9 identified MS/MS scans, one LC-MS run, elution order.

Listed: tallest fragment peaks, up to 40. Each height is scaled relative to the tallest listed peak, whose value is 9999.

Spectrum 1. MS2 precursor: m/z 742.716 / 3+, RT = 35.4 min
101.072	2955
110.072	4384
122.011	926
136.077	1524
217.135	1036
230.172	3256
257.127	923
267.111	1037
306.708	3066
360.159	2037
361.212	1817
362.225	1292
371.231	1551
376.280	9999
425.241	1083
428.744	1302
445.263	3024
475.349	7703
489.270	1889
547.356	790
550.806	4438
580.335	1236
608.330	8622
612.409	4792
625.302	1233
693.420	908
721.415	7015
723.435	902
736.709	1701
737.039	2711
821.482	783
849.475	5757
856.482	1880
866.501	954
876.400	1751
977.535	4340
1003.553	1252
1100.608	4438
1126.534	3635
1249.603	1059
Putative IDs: {"[+229.1629]-SQYLQQC[+45.9877]PFDEHVK[+229.1629]": 0.90}
Ions assigned: imm. Q (101.072); imm. H (110.072); imm. Y (136.077); tag ion (230.172); int QQ (257.127); int EH (267.111); y3++ (306.708); int PFD (360.159); y4-H2O++ (362.225); y4++ (371.231); y1+ (376.280); y5++ (428.744); b2+ (445.263); y2+ (475.349); y7++ (550.806); a3+ (580.335); b3+ (608.330); y3+ (612.409); y8++ (625.302); a4+ (693.420); b4+ (721.415); precursor-H2O+++ (736.709); precursor-NH3+++ (737.039); a5+ (821.482); b5+ (849.475); y5+ (856.482); b12++ (876.400); b6+ (977.535); y6+ (1003.553); y7+ (1100.608); b7+ (1126.534); y8+ (1249.603)

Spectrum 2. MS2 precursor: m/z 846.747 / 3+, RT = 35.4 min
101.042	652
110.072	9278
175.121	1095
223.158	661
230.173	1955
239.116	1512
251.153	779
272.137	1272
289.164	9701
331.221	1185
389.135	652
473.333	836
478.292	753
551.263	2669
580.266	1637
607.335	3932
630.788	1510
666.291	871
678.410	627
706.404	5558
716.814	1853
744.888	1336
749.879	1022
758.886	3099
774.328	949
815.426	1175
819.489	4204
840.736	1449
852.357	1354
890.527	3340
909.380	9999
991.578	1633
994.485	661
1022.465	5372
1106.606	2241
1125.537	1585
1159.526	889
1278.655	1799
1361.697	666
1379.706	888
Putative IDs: {"[TMT6plex]-TFEVLATN[Deamidated]GDTHLGGEDFDNR": 0.99}
Ions assigned: imm. H (110.072); y1+ (175.121); int HL-CO (223.158); tag ion (230.173); int TH (239.116); int HL (251.153); y2-NH3+ (272.137); y2+ (289.164); b1+ (331.221); int TN[Deamidated]GD (389.135); b2+ (478.292); y4+ (551.263); y10++ (580.266); b3+ (607.335); y11++ (630.788); y5+ (666.291); a4+ (678.410); b4+ (706.404); y13++ (716.814); b12-H2O++ (749.879); b12++ (758.886); y14++ (774.328); b13++ (815.426); b5+ (819.489); precursor-H2O+++ (840.736); y7+ (852.357); b6+ (890.527); y8+ (909.380); b7+ (991.578); b17++ (994.485); y9+ (1022.465); b8+ (1106.606); b19++ (1125.537); y10+ (1159.526); b10+ (1278.655); b11-H2O+ (1361.697); b11+ (1379.706)

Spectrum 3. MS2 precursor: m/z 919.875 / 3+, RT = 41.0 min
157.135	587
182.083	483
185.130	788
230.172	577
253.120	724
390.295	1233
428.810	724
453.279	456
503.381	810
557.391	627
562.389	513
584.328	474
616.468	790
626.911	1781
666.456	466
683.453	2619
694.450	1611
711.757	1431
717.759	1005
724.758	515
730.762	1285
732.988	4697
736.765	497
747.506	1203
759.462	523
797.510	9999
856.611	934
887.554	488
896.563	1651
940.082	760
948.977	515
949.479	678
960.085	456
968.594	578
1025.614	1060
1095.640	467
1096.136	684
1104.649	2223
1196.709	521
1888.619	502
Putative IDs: {"[TMT6plex]-GVLK[TMT6plex]PGIELVEPTSGNTGIALAY": 0.99}
Ions assigned: int IA-CO (157.135); y1+ (182.083); int IA (185.130); tag ion (230.172); y2+ (253.120); b4++ (428.810); b7++ (562.389); b8++ (626.911); b9++ (683.453); b10++ (732.988); b11++ (797.510); b4+ (856.611); b13-H2O++ (887.554); b13++ (896.563); b14++ (940.082); y10-NH3+ (949.479); b15-NH3++ (960.085); b15++ (968.594); b16++ (1025.614); b18-H2O++ (1095.640); b18-NH3++ (1096.136); b18++ (1104.649); b20++ (1196.709)

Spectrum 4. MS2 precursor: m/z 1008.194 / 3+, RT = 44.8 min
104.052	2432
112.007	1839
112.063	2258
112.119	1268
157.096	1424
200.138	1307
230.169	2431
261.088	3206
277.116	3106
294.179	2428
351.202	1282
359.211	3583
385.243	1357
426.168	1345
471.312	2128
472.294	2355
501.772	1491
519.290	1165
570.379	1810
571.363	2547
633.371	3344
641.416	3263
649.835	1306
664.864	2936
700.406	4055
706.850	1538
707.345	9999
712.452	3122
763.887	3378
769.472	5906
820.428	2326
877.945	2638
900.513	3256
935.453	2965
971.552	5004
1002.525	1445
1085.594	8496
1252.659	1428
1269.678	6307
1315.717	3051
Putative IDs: {"[TMT6plex]-LQVAAGMANPSPPVGPALGQQGVNIMEF": 0.90}
Ions assigned: imm. M (104.052); int VG (157.096); tag ion (230.169); int ME (261.088); y2-H2O+ (277.116); int PPV (294.179); int PPVG (351.202); y3+ (426.168); b2+ (471.312); int PPVGPA (519.290); b3+ (570.379); b4+ (641.416); b5+ (712.452); b6+ (769.472); b7+ (900.513); b8+ (971.552); b9+ (1085.594); b11-NH3+ (1252.659); b11+ (1269.678)

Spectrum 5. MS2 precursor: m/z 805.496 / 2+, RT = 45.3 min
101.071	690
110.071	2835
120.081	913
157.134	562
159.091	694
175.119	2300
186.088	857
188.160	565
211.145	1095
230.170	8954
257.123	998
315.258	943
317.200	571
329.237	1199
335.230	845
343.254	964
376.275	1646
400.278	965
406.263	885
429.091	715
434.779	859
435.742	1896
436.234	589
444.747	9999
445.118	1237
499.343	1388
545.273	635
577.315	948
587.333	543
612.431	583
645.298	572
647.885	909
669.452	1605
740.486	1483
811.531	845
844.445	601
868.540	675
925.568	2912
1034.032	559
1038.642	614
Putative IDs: {"[TMT6plex]-VAVLGAAGGIGQALAL": 0.90}
Ions assigned: imm. Q (101.071); int AGG (186.088); tag ion (230.170); int GQA (257.123); b1+ (329.237); b2+ (400.278); b3+ (499.343); b4+ (612.431); b5+ (669.452); b6+ (740.486); b7+ (811.531); b8+ (868.540); b9+ (925.568); b10+ (1038.642)

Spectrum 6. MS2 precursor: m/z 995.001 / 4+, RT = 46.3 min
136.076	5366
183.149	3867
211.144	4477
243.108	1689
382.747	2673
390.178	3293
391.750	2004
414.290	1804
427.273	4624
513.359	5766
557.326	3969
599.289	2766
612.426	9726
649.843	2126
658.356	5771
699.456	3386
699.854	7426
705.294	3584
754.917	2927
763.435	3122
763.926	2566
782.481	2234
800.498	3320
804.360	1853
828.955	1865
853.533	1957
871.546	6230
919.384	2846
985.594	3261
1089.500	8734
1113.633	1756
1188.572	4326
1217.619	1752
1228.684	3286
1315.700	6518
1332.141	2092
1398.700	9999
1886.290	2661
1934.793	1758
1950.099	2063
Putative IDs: {"[TMT6plex]-LAVVSTANQDSPLMGEAISGTSGYPIVGLDVWEHAY": 0.90}
Ions assigned: imm. Y (136.076); int PL-CO (183.149); int PL (211.144); int NQ (243.108); y3+ (390.178); b2+ (414.290); b3+ (513.359); b4+ (612.426); b5+ (699.456); y12++ (699.854); y5+ (705.294); b6+ (800.498); y6+ (804.360); b7-H2O+ (853.533); b7+ (871.546); y7+ (919.384); b8+ (985.594); y9+ (1089.500); b9+ (1113.633); y10+ (1188.572); b10+ (1228.684); b11+ (1315.700); y12+ (1398.700)

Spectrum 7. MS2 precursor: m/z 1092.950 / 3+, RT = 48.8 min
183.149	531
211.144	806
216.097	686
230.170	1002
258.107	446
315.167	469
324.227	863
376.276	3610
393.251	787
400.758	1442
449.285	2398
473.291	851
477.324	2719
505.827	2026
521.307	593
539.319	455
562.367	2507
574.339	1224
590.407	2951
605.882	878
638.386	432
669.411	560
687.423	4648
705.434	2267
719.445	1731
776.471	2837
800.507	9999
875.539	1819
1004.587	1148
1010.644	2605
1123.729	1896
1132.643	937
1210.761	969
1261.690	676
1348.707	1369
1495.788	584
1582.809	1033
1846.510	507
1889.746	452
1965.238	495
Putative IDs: {"[TMT6plex]-SGVTILPLLSQVSGISFSEQEVADLTK[TMT6plex]": 0.90}
Ions assigned: int LP-CO (183.149); int LP (211.144); int SQ (216.097); tag ion (230.170); int EQ (258.107); int SQV (315.167); int ILP (324.227); y1+ (376.276); b3+ (473.291); y2+ (477.324); int PLLSQ (539.319); b4+ (574.339); y3+ (590.407); int PLLSQV (638.386); b5-H2O+ (669.411); b5+ (687.423); y4+ (705.434); y5+ (776.471); b6+ (800.507); y6+ (875.539); y7+ (1004.587); b8+ (1010.644); b9+ (1123.729); y8+ (1132.643); b10+ (1210.761); y9+ (1261.690); y10+ (1348.707); y11+ (1495.788); y12+ (1582.809)

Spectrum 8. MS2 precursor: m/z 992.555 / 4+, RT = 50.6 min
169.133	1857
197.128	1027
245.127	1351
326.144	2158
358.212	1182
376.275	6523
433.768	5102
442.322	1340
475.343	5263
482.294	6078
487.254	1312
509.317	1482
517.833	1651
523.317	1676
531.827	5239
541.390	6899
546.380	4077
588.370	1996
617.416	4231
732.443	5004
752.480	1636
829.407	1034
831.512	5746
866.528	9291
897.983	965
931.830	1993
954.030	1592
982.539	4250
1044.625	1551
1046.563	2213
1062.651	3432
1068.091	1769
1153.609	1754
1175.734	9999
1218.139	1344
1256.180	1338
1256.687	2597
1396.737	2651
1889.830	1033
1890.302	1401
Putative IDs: {"[TMT6plex]-LVVPNNPVIPFIEGDGIGIDVTPAMINVVDAAVK[TMT6plex] + a sodium ion in place of a proton (+21.982 Da) (site open)": 0.90}
Ions assigned: int VP-CO (169.133); int VP (197.128); int PF (245.127); int PNN (326.144); y5-NH3++ (358.212); y1+ (376.275); b2+ (442.322); y2+ (475.343); int PFIE (487.254); b3+ (541.390); y3+ (546.380); y4+ (617.416); y5+ (732.443); b5+ (752.480); y6+ (831.512); b6+ (866.528); y16++ (954.030); y17++ (982.539); y8+ (1044.625); b8+ (1062.651); y21++ (1153.609); b9+ (1175.734); y22++ (1218.139); y25++ (1396.737)

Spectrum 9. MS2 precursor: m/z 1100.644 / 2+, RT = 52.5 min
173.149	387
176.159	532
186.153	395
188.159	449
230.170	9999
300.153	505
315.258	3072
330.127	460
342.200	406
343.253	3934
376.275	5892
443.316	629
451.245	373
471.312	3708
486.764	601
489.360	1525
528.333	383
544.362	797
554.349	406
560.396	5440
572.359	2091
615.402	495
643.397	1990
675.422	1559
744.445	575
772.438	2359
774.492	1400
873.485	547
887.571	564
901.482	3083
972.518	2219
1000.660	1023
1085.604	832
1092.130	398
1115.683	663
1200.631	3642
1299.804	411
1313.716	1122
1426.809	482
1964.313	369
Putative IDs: {"[TMT6plex]-IQTAEEALDLIVDAIK[TMT6plex]": 0.90}
Ions assigned: tag ion (230.170); int ALD (300.153); a1+ (315.258); int AEE (330.127); int LDL (342.200); b1+ (343.253); y1+ (376.275); a2+ (443.316); b2+ (471.312); y2+ (489.360); a3+ (544.362); b3-H2O+ (554.349); y3+ (560.396); b3+ (572.359); a4+ (615.402); b4+ (643.397); y4+ (675.422); a5+ (744.445); b5+ (772.438); y5+ (774.492); a6+ (873.485); y6+ (887.571); b6+ (901.482); b7+ (972.518); y7+ (1000.660); b8+ (1085.604); precursor-NH3++ (1092.130); y8+ (1115.683); b9+ (1200.631); y10+ (1299.804); b10+ (1313.716); b11+ (1426.809)

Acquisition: A single TMT-labelled proteomics run of an Erwinia sample, apparently testing acquisition settings (Top10 HCD, isolation width 2, stepped collision energy 45, 60 min gradient). Cleaved with trypsin. The method of fragmentation was HCD.